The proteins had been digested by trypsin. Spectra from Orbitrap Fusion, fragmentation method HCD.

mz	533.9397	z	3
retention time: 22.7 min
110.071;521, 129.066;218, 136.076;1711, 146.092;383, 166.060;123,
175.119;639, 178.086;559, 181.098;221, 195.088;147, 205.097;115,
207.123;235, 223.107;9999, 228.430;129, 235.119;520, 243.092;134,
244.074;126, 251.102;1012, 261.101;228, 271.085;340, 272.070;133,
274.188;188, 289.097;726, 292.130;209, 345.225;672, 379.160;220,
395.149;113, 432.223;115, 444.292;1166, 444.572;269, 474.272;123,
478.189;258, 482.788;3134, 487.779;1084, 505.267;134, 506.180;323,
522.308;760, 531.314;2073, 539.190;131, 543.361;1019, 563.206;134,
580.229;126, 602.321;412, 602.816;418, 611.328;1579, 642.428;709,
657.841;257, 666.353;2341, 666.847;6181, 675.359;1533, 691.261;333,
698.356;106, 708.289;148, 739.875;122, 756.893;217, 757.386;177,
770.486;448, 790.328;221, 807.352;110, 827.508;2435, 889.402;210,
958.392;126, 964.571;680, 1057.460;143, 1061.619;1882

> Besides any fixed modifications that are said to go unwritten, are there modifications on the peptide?
Yes. To report: carbamidomethylation on C4.

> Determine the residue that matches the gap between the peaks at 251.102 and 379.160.
Observed difference: 128.058. Matching residue: glutamine (Q). Residue mass: 128.059.

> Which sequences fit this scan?
SYQC(cam)PHGQVVVAVR 0.99

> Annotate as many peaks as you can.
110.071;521 [Imm-H], 129.066;218 [?], 136.076;1711 [Imm-Y], 146.092;383 [?], 166.060;123 [?],
175.119;639 [y1], 178.086;559 [?], 181.098;221 [?], 195.088;147 [int HG], 205.097;115 [?],
207.123;235 [int PH-CO], 223.107;9999 [a2], 228.430;129 [?], 235.119;520 [int PH], 243.092;134 [?],
244.074;126 [?], 251.102;1012 [b2], 261.101;228 [int QC(cam)-CO], 271.085;340 [?], 272.070;133 [?],
274.188;188 [y2], 289.097;726 [int QC(cam)], 292.130;209 [int YQ], 345.225;672 [y3], 379.160;220 [b3],
395.149;113 [int C(cam)PH], 432.223;115 [?], 444.292;1166 [y4], 444.572;269 [?], 474.272;123 [y9-NH3^2],
478.189;258 [?], 482.788;3134 [y9^2], 487.779;1084 [?], 505.267;134 [?], 506.180;323 [?],
522.308;760 [?], 531.314;2073 [y10^2], 539.190;131 [b4], 543.361;1019 [y5], 563.206;134 [?],
580.229;126 [?], 602.321;412 [?], 602.816;418 [y11-NH3^2], 611.328;1579 [y11^2], 642.428;709 [y6],
657.841;257 [?], 666.353;2341 [?], 666.847;6181 [y12-NH3^2], 675.359;1533 [y12^2], 691.261;333 [?],
698.356;106 [?], 708.289;148 [?], 739.875;122 [?], 756.893;217 [y13^2], 757.386;177 [?],
770.486;448 [y7], 790.328;221 [?], 807.352;110 [?], 827.508;2435 [y8], 889.402;210 [?],
958.392;126 [?], 964.571;680 [y9], 1057.460;143 [b9], 1061.619;1882 [y10]

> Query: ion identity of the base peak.
Ion a2 is the peak at m/z 223.107: the first 2 residues (SY), charge 1+, minus CO.

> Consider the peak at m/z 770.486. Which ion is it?
m/z 770.486: y7, the last 7 residues (QVVVAVR), charge 1+.

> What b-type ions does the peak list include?
b2, b3, b4 and b9.